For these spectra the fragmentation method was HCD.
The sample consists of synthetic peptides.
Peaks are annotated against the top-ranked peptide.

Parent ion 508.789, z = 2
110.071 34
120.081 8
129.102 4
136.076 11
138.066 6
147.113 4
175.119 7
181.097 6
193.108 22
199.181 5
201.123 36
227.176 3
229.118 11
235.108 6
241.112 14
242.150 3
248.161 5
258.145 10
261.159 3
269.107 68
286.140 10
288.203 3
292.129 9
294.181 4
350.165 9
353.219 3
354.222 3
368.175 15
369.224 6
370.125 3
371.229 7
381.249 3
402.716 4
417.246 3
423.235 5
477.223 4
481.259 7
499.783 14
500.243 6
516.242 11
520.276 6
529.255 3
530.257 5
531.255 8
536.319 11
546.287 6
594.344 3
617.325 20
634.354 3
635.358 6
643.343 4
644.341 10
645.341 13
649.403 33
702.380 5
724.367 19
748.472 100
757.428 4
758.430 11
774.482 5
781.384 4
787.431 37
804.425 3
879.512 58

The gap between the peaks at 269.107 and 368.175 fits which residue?
Gap 99.068: valine (V), residue mass 99.068.

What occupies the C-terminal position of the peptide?
Residue: arginine (R).

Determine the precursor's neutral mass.
1015.563 Da = 2 × (m/z − 1.00728).

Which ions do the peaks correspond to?
110.071 → immonium H
120.081 → immonium F
175.119 → y1
199.181 → int IL-CO
227.176 → int IL
241.112 → a2
261.159 → int LF
269.107 → b2
350.165 → b3-H2O
368.175 → b3
423.235 → y3
481.259 → b4
499.783 → prec-H2O^2
536.319 → y4
594.344 → b5
649.403 → y5
748.472 → y6
879.512 → y7

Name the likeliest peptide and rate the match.
HMVILFTR
Confidence in the match: 0.99

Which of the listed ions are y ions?
y1, y3, y4, y5, y6 and y7.

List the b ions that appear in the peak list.
b2, b3, b4 and b5.